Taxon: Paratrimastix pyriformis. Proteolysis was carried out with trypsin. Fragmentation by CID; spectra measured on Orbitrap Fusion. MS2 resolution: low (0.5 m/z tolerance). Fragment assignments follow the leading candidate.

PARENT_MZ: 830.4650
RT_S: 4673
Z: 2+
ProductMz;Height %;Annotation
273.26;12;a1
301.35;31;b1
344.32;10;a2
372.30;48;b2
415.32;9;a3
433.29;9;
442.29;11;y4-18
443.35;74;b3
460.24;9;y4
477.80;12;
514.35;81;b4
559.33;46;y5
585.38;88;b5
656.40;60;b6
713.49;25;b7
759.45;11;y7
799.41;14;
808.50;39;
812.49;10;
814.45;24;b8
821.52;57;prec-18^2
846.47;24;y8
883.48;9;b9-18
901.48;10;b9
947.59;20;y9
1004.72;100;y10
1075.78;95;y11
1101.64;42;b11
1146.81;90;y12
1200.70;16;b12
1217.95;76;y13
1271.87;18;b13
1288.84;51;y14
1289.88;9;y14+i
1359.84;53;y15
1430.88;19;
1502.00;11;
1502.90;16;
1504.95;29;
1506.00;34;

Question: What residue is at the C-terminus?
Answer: Arginine [R].

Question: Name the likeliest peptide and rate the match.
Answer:
1. [TMT6plex]-AAAAAAGTSAEVATLR (0.99)

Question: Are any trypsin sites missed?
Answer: None.

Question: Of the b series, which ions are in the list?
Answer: b1, b2, b3, b4, b5, b6, b7, b8, b9, b11, b12 and b13.